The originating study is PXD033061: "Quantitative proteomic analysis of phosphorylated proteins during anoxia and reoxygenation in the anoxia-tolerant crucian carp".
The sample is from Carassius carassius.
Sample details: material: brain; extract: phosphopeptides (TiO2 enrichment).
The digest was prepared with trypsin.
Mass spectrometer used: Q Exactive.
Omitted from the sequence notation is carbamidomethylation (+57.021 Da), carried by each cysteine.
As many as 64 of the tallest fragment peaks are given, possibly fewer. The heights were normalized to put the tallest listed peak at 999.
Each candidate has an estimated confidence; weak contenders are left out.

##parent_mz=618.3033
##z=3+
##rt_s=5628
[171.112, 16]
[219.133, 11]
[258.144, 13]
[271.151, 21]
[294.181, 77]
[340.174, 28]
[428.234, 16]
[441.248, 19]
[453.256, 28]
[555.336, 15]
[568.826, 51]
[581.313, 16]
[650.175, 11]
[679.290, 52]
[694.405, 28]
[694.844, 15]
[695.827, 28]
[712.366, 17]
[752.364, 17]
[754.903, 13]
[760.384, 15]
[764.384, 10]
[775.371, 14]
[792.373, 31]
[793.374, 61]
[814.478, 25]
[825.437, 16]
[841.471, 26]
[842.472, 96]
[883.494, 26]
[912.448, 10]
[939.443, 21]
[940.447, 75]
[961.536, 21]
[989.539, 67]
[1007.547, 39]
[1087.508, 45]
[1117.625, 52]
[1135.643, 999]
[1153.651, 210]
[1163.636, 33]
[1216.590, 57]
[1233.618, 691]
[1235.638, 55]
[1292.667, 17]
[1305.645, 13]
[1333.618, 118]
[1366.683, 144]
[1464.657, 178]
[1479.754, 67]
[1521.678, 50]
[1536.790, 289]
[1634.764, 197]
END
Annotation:
  219.133 y2+
  581.313 y11++
  428.234 b3+
  1333.618 b11+
  1464.657 b12+
  1634.764 b14+
  258.144 y3-H2O+
  1235.638 b11-H3PO4+
  1366.683 b12-H3PO4+
  1479.754 b13-H3PO4+
  1536.790 b14-H3PO4+
  825.437 b15-H3PO4++
Top hit: DRRPS[Phospho]KDVEAVMIGLS (confidence 90%)
Calculated monoisotopic mass: 1851.8914 Da
Share of listed intensity explained: 26%
Cleavages seen: 5 of 15
Protein match: Reprimo-like protein (rprml, A0A6P6JVT1)
Location: 99-114
Neutral mass: 1851.888 Da